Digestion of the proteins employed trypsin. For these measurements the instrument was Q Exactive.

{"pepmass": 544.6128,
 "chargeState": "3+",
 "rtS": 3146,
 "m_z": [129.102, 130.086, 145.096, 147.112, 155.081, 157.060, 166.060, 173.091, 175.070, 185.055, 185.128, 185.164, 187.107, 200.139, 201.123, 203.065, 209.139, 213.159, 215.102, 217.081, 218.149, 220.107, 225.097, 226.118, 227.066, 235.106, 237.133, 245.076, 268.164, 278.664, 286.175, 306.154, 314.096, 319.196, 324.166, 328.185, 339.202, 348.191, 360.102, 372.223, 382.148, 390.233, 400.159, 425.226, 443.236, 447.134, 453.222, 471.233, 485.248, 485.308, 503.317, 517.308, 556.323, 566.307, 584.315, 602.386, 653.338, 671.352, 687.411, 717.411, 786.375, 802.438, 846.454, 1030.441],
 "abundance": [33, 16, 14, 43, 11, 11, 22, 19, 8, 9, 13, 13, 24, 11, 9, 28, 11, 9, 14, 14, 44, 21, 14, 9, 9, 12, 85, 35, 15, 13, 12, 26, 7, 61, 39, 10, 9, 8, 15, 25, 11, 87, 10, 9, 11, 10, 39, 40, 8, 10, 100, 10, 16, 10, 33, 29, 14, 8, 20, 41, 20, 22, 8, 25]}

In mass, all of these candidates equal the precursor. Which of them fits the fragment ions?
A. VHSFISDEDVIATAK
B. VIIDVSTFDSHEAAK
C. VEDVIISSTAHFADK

Candidate A: VHSFISDEDVIATAK. Matched fragment ions of the b and y series: 15 for A, 4 for B and 1 for C.

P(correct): 0.99
Interpreted peaks:
147.112 → y1
218.149 → y2
319.196 → y3
390.233 → y4
503.317 → y5
602.386 → y6
717.411 → y7
846.454 → y8
237.133 → b2
324.166 → b3
471.233 → b4
584.315 → b5
671.352 → b6
786.375 → b7
1030.441 → b9
129.102 → y1-H2O
130.086 → y1-NH3
200.139 → y2-H2O
201.123 → y2-NH3
372.223 → y4-H2O
187.107 → y4-NH3++
485.308 → y5-H2O
306.154 → b3-H2O
453.222 → b4-H2O
566.307 → b5-H2O
653.338 → b6-H2O
209.139 → a2
443.236 → a4
556.323 → a5
145.096 → int. AT-CO
155.081 → int. AT-H2O
173.091 → int. AT
175.070 → int. SD-CO
185.055 → int. SD-H2O
185.128 → int. IA
185.164 → int. VI-CO
203.065 → int. SD
213.159 → int. VI
215.102 → int. DV
217.081 → int. DE-CO
225.097 → int. HS
227.066 → int. DE-H2O
235.106 → int. SF
245.076 → int. DE
268.164 → int. IAT-H2O
286.175 → int. IAT
328.185 → int. DVI
348.191 → int. SFI
360.102 → int. DED
447.134 → int. SDED
485.248 → int. HSFI